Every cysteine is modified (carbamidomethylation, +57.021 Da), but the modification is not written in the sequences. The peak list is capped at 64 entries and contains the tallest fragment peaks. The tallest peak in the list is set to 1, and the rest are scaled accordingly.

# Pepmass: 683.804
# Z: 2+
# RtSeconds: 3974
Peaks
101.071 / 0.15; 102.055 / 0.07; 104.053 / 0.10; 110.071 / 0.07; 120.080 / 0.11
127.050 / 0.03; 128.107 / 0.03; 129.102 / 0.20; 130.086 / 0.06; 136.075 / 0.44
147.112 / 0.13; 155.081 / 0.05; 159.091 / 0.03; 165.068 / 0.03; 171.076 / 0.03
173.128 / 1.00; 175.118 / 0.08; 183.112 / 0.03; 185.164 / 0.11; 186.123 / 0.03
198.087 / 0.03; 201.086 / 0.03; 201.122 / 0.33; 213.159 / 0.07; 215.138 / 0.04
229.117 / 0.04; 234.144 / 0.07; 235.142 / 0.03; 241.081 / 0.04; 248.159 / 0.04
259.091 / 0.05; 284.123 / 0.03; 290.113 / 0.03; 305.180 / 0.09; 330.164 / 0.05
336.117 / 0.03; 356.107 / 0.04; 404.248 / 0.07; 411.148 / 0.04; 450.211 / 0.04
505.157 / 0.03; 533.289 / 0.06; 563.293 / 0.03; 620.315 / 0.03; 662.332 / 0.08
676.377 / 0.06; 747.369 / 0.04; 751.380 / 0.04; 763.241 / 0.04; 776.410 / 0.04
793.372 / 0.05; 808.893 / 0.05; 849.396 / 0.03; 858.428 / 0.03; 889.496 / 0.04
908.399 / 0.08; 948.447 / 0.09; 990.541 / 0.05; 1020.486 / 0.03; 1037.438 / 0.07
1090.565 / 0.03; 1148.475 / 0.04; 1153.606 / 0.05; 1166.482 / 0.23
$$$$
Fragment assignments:
  147.11 y1
  234.14 y2
  305.18 y3
  404.25 y4
  533.29 y5
  662.33 y6
  793.37 y7
  908.40 y8
  1037.44 y9
  1166.48 y10
  201.12 b2
  330.16 b3
  129.10 y1-H2O
  130.09 y1-NH3
  1148.48 y10-H2O
  183.11 b2-H2O
  173.13 a2
  229.12 internal VE
  241.08 internal EE-H2O
  259.09 internal EE
  505.16 internal EEDM
  102.06 immonium E
  104.05 immonium M
Best candidate: TVEEDMEEVASK
Match probability: 0.99
Modified residues: none
Protein's organism: Sparus aurata
Residues whose order the peaks leave open: T1-V2

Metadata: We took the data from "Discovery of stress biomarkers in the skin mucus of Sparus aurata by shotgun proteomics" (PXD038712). This sample is of Sparus aurata origin. Recorded for this sample: material: skin mucus; treatment: hypoxia. Digestion enzyme: trypsin. These spectra were measured on Q Exactive.